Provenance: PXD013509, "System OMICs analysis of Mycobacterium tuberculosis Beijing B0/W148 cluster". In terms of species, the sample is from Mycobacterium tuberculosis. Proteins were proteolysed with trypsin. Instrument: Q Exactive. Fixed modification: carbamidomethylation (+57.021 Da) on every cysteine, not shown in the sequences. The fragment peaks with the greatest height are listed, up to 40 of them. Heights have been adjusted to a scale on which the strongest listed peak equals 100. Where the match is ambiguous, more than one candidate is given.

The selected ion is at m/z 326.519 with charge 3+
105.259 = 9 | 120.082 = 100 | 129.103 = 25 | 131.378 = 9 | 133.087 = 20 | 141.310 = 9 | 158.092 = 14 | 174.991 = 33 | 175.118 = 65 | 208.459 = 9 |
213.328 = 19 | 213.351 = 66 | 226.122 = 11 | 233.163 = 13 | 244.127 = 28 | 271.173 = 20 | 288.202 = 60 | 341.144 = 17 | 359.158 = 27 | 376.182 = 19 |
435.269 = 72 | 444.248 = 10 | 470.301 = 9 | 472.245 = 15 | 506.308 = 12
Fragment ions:
175.118  y1
288.202  y2
435.269  y3
506.308  y4
244.127  b2
359.158  b3
472.245  b4
158.092  y1-NH3
271.173  y2-NH3
226.122  b2-H2O
341.144  b3-H2O
120.082  imm F
Best hit: KDDIAFLR
Estimated probability: 99%
PTMs: none; Elemental formula: C44H72N12O13; Calculated monoisotopic mass: 976.5342 Da; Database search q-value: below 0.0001; Protein match: Probable endonuclease 4 (end, P9WQ13); Residues: 240-247; Organism: Mycobacterium tuberculosis; Order taken from the database: K1-D2